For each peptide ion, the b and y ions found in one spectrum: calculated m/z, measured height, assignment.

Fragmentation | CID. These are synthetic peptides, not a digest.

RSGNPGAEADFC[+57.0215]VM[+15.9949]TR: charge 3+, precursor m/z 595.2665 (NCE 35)
175.119 : 4 [y1]
208.106 : 1 [b4^2]
212.105 : 1 [y3^2]
244.140 : 3 [b2]
256.632 : 1 [b5^2]
276.167 : 22 [y2]
285.143 : 8 [b6^2]
301.162 : 2 [b3]
320.662 : 13 [b7^2]
341.654 : 15 [y5^2]
385.183 : 65 [b8^2]
415.188 : 57 [y6^2]
415.205 : 57 [b4]
420.702 : 85 [b9^2]
423.202 : 61 [y3]
472.702 : 26 [y7^2]
478.215 : 55 [b10^2]
508.220 : 31 [y8^2]
512.258 : 21 [b5]
522.270 : 48 [y4]
551.749 : 80 [b11^2]
569.279 : 25 [b6]
572.742 : 38 [y9^2]
631.765 : 70 [b12^2]
636.771 : 7 [y11^2]
640.316 : 21 [b7]
681.299 : 100 [b13^2]
682.301 : 83 [y5]
685.297 : 14 [y12^2]
742.319 : 5 [y13^2]
754.816 : 78 [b14^2]
769.359 : 33 [b8]
770.830 : 18 [y14^2]
805.340 : 37 [b15^2]
829.370 : 33 [y6]
840.396 : 15 [b9]
944.396 : 45 [y7]
955.423 : 23 [b10]
1015.434 : 16 [y8]
1102.491 : 5 [b11]
1144.476 : 3 [y9]
1215.513 : 1 [y10]
1262.522 : 1 [b12]

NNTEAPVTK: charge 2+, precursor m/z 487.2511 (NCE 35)
147.113 : 10 [y1]
222.644 : 4 [y4^2]
229.093 : 52 [b2]
248.160 : 6 [y2]
258.163 : 3 [y5^2]
330.141 : 20 [b3]
347.229 : 7 [y3]
373.208 : 16 [y7^2]
430.230 : 34 [y8^2]
444.282 : 44 [y4]
459.183 : 63 [b4]
515.319 : 39 [y5]
530.221 : 13 [b5]
627.273 : 7 [b6]
644.361 : 56 [y6]
726.342 : 4 [b7]
745.409 : 100 [y7]
827.389 : 8 [b8]
859.452 : 1 [y8]

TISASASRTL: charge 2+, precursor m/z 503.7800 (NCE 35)
215.139 : 24 [b2]
233.150 : 5 [y2]
274.164 : 1 [y5^2]
302.171 : 5 [b3]
317.680 : 1 [y6^2]
353.198 : 1 [y7^2]
373.208 : 6 [b4]
387.709 : 9 [b8^2]
389.251 : 7 [y3]
396.714 : 8 [y8^2]
438.233 : 12 [b9^2]
453.256 : 1 [y9^2]
460.240 : 10 [b5]
476.283 : 30 [y4]
531.277 : 5 [b6]
547.320 : 29 [y5]
618.309 : 1 [b7]
634.352 : 31 [y6]
705.389 : 11 [y7]
774.410 : 12 [b8]
792.421 : 100 [y8]
875.458 : 3 [b9]
905.505 : 1 [y9]

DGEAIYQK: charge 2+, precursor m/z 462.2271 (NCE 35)
147.113 : 8 [y1]
173.056 : 9 [b2]
275.171 : 9 [y2]
276.163 : 2 [y4^2]
302.098 : 26 [b3]
311.682 : 1 [y5^2]
373.135 : 33 [b4]
376.203 : 4 [y6^2]
404.714 : 4 [y7^2]
438.235 : 100 [y3]
486.219 : 36 [b5]
551.319 : 49 [y4]
622.356 : 71 [y5]
649.283 : 9 [b6]
751.398 : 12 [y6]
777.341 : 18 [b7]
808.420 : 4 [y7]

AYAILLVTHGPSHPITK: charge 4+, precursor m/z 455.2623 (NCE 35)
147.113 : 1 [y1]
199.124 : 1 [y5^3]
228.134 : 1 [y6^3]
229.652 : 1 [y4^2]
235.108 : 8 [b2]
248.160 : 1 [y2]
298.182 : 1 [y5^2]
306.145 : 4 [b3]
325.179 : 1 [y9^3]
358.861 : 1 [y10^3]
361.245 : 1 [y3]
390.224 : 1 [y7^2]
391.884 : 3 [y11^3]
419.229 : 2 [b4]
429.579 : 4 [y12^3]
458.297 : 1 [y4]
467.273 : 11 [y13^3]
487.264 : 1 [y9^2]
504.968 : 17 [y14^3]
520.300 : 1 [b10^2]
528.647 : 100 [y15^3]
532.313 : 1 [b5]
537.788 : 1 [y10^2]
557.979 : 1 [b16^3]
583.002 : 4 [y16^3]
587.322 : 6 [y11^2]
595.356 : 1 [y5]
612.343 : 1 [b12^2]
643.864 : 7 [y12^2]
645.397 : 1 [b6]
682.388 : 1 [y6]
700.406 : 12 [y13^2]
729.399 : 1 [b14^2]
744.465 : 1 [b7]
756.948 : 1 [y14^2]
779.441 : 1 [y7]
836.462 : 1 [y8]
836.464 : 1 [b16^2]
845.513 : 1 [b8]
973.521 : 1 [y9]
1074.569 : 1 [y10]